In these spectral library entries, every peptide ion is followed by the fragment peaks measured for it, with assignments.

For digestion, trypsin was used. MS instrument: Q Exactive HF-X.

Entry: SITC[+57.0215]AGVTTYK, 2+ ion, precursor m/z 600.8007
528.243;100,
173.128;67 "a2+",
147.112;21 "y1+",
129.102;19 "y1-H2O+",
310.175;18 "y2+",
201.123;17 "b2+",
739.396;16 "y7+",
382.138;16,
1000.472;14 "y9+",
668.355;13 "y6+",
127.086;12,
159.076;12,
155.080;12,
130.086;11 "y1-NH3+",
512.269;10 "y4+",
175.118;10,
119.081;10,
354.143;10,
284.122;10,
136.075;9 "Y immonium",
899.422;9 "y8+",
309.122;9,
819.364;8,
110.071;7,
186.123;7,
262.083;6,
740.390;6,
411.222;6 "y3+",
102.054;6,
264.096;6,
918.417;4,
128.106;4,
218.149;4,
1047.478;4,
258.143;4 "GVT internal",
227.101;4,
284.159;4 "b3-H2O+",
214.117;4,
647.311;4,
120.080;4,
171.076;3,
101.071;3,
275.170;3,
537.265;3,
242.113;3,
704.338;3,
187.069;3,
143.117;3,
200.103;3,
276.155;3,
365.113;3,
301.186;3,
201.085;3,
159.089;3,
511.221;3,
157.132;3,
471.223;3,
133.042;3 "C(cam) immonium",
483.218;3,
217.081;3,
513.286;3,
127.049;3,
1233.215;3,
414.166;3
Assignment confidence: firm, 99%

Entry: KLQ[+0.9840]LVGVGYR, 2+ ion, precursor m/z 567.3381
129.102;100,
892.485;79 "y8+",
1005.569;52 "y9+",
551.291;46 "y5+",
175.118;43 "y1+",
650.359;43 "y6+",
136.075;43 "Y immonium",
216.097;38,
763.442;35 "y7+",
685.434;33,
848.494;31,
120.080;30,
586.365;30,
173.091;27,
145.096;26,
131.081;24,
976.555;23,
159.075;20,
864.407;19,
416.175;18,
110.071;17,
197.164;16,
735.369;15,
187.107;15,
686.398;14,
209.659;14,
101.071;13,
963.485;12,
757.430;11,
201.123;11,
458.307;10,
147.112;10,
687.386;10,
459.265;10,
130.085;10,
587.361;10,
521.234;9,
353.217;9 "b3-H2O+",
287.134;9,
894.476;9,
101.107;9 "a1+",
977.546;8,
143.117;8,
371.227;8 "b3+",
205.096;8,
243.133;8,
587.254;8,
390.197;8,
767.343;8,
130.049;8,
228.133;8,
225.158;8 "b2-NH3+",
147.075;8,
242.185;8 "b2+",
292.129;8,
215.138;8,
484.309;8 "b4+",
183.148;7,
200.138;7,
259.140;7,
345.222;7,
158.091;7 "y1-NH3+",
169.096;7,
378.176;7 "y3-NH3+"
Assignment confidence: firm, 99%